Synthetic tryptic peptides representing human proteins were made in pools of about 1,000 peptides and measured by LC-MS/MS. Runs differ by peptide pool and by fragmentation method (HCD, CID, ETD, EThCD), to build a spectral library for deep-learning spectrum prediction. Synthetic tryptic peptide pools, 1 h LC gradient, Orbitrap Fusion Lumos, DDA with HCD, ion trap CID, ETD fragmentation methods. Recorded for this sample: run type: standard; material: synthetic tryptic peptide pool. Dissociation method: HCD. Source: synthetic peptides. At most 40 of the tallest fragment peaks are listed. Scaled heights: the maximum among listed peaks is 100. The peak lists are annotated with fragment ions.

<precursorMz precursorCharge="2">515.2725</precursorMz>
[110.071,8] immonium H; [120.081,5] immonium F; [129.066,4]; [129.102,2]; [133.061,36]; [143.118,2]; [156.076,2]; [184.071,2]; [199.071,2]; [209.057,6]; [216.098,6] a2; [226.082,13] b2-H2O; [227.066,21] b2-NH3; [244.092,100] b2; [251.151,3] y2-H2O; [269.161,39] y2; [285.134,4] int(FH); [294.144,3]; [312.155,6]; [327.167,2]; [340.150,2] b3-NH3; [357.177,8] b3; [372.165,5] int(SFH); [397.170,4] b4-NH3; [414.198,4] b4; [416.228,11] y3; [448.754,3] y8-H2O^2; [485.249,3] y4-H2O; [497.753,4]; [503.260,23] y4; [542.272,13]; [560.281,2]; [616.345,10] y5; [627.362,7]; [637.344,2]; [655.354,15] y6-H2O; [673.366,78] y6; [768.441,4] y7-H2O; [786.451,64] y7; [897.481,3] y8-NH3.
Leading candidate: DQLGLSFHL (prob. 0.99)
PTMs: none
Elemental formula: C47H72N12O14
Monoisotopic mass: 1028.5291 Da
Intensity explained: 82%
Bonds covered: 6 of 8
Precursor neutral mass: 1028.530 Da
Residues whose order the peaks leave open: D1-Q2, H8-L9